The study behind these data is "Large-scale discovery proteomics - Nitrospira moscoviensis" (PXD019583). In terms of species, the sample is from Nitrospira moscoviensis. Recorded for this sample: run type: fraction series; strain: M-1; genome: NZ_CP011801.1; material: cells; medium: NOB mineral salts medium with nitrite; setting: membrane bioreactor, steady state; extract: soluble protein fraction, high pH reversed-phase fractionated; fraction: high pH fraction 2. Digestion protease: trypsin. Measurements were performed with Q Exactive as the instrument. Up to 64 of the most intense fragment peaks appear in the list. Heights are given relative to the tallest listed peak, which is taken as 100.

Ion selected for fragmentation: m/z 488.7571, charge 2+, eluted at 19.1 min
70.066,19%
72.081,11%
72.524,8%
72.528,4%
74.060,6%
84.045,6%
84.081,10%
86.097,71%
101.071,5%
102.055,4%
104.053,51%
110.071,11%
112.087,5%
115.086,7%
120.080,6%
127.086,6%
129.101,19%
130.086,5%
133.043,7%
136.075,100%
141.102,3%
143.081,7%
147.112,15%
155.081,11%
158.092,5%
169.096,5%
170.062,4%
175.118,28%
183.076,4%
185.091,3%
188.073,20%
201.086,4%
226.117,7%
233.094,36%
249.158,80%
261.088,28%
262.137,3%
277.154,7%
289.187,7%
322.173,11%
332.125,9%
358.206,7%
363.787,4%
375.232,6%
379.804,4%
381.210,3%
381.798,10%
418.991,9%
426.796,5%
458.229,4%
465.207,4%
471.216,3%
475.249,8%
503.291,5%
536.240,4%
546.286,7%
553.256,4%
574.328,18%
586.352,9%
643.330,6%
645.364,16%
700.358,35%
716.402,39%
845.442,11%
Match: YIGPAGEAAK
Certainty: 99%
PTMs: none | Theoretical neutral mass: 975.5025 Da | Bonds covered: 6 of 9 | Protein match: Putative 3-hydroxyisobutyrate dehydrogenase (NITMOv2_2331, A0A0K2GCR0) | Protein's organism: Nitrospira moscoviensis | Precursor neutral mass: 975.500 Da
Peak assignments: 147.11 y1, 289.19 y3, 475.25 y5, 546.29 y6, 322.17 y7^2+, 700.36 y8, 277.15 b2, 129.10 y1-18, 130.09 y1-17, 249.16 a2, 115.09 internal AA-28, 127.09 internal GP-28, 141.10 internal PA-28, 143.08 internal AA, 155.08 internal GP, 169.10 internal PA, 183.08 internal EA-18, 201.09 internal EA, 226.12 internal GPA, 70.07 Imm-P, 84.05 Imm-E-18, 84.08 Imm-K-17, 86.10 Imm-L/I, 102.06 Imm-E, 136.08 Imm-Y
Probably mixed in: MEAAAQSLR, charge 2, m/z 488.75; its peaks: 175.12 y1, 261.09 b2, 332.13 b3, 375.23 y3, 503.29 y4, 574.33 y5, 645.36 y6, 716.40 y7, 845.44 y8